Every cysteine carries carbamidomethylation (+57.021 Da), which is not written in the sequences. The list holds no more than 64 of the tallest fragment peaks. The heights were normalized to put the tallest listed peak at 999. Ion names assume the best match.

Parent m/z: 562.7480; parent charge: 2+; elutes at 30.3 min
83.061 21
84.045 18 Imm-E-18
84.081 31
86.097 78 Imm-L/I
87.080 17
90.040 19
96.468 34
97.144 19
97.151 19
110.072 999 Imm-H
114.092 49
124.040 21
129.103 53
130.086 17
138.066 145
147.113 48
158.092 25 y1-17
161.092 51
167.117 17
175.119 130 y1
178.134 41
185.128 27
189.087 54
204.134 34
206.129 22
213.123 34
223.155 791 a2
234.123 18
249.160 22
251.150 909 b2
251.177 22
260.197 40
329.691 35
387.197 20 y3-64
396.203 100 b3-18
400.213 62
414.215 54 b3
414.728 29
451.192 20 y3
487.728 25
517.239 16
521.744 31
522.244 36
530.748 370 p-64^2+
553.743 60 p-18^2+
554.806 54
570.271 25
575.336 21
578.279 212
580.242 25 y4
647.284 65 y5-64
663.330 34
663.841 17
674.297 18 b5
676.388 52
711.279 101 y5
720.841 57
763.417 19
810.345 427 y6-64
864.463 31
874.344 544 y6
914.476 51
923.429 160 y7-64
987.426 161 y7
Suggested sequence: HLYMEM[+15.9949]ER (confident, 99%)
Mods: oxidation on M6; Molecular formula: C47H73N13O15S2; Calculated monoisotopic mass: 1123.4791 Da; Error: +2.1 ppm; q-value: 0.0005; Order not shown by the fragments: M6-E7

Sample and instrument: Species listed for the study: Caenorhabditis briggsae and Pristionchus pacificus. Experimental condition: material: whole animals (gravid adults); genotype: wild type; treatment: IgG control (rabbit IgG); time: adult; extract: immunoprecipitation. Protein cleavage by trypsin. The spectra come from Q Exactive Plus, and fragmentation was by HCD.